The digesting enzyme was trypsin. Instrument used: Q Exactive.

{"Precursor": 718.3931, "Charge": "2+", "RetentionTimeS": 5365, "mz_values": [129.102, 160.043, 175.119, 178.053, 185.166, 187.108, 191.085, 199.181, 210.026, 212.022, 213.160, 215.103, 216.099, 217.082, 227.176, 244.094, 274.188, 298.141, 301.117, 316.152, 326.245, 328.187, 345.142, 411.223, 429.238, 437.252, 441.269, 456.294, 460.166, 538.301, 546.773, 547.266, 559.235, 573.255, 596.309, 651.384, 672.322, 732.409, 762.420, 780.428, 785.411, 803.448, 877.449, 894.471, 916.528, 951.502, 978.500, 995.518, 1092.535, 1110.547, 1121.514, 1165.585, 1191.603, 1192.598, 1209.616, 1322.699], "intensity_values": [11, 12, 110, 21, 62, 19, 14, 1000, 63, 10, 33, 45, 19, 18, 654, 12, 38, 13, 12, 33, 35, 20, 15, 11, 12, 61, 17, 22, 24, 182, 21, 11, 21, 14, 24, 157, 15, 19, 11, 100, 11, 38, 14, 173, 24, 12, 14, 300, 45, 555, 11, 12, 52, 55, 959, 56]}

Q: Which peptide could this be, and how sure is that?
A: IIVDTNEITYVR, firm

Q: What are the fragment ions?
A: [(199.18, "a2"), (1209.62, "y10"), (227.18, "b2"), (1110.55, "y9"), (995.52, "y8"), (538.30, "y4"), (894.47, "y7"), (651.38, "y5"), (175.12, "y1"), (780.43, "y6"), (185.17, "int. IV-28"), (437.25, "y3"), (1322.70, "y11"), (1192.60, "y10-17"), (1191.60, "y10-18"), (1092.54, "y9-18"), (215.10, "int. VD"), (274.19, "y2"), (326.25, "b3"), (213.16, "int. IV"), (316.15, "int. VDT"), (460.17, "int. DTNE"), (596.31, "y10-18^2+"), (546.77, "y9-18^2+"), (328.19, "int. IVD"), (216.10, "int. TN"), (187.11, "int. VD-28"), (217.08, "int. DT"), (441.27, "b4"), (345.14, "int. TNE"), (877.45, "y7-17"), (978.50, "y8-17"), (298.14, "int. VDT-18"), (429.24, "int. IVDT"), (244.09, "int. NE"), (547.27, "y9-17^2+"), (785.41, "b7"), (762.42, "y6-18")]

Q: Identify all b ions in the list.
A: b2, b3, b4 and b7.

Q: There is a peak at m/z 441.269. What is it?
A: m/z 441.269 is assigned as b4, that is, the first 4 residues (IIVD), charge 1+.

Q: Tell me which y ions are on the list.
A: y1, y2, y3, y4, y5, y6, y7, y8, y9, y10 and y11.